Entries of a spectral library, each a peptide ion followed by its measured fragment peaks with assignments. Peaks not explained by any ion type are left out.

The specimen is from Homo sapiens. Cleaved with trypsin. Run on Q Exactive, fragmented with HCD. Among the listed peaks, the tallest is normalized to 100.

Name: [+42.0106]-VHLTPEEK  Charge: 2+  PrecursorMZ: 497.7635
147.11 33 y1
199.11 12 TP internal
227.10 40 PE internal
251.15 48 a2
258.14 60 y2-H2O
261.13 65 b2-H2O
276.15 47 y2
279.14 15 b2
356.14 45 PEE internal
374.22 8 b3-H2O
387.19 8 y3-H2O
392.23 8 b3
457.19 10 TPEE internal
475.26 17 b4-H2O
502.25 100 y4
603.30 41 y5
698.37 15 y6-H2O
716.38 36 y6
Assignment confidence: secure, 99%

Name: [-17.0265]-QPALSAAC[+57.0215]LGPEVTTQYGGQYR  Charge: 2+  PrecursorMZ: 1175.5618
175.12 11 y1
252.13 14 a3
338.18 14 y2
365.22 91 a4
393.21 82 b4
462.23 66 b5-H2O
480.24 18 b5
533.27 60 b6-H2O
551.29 18 b6
580.28 39 y5
622.32 34 b7
743.34 13 y6
871.40 15 y7
972.46 10 y8
1073.50 47 y9
1172.58 15 y10
1398.66 63 y12
1455.69 100 y13
1568.78 16 y14
1799.85 13 y16
Assignment confidence: secure, 99%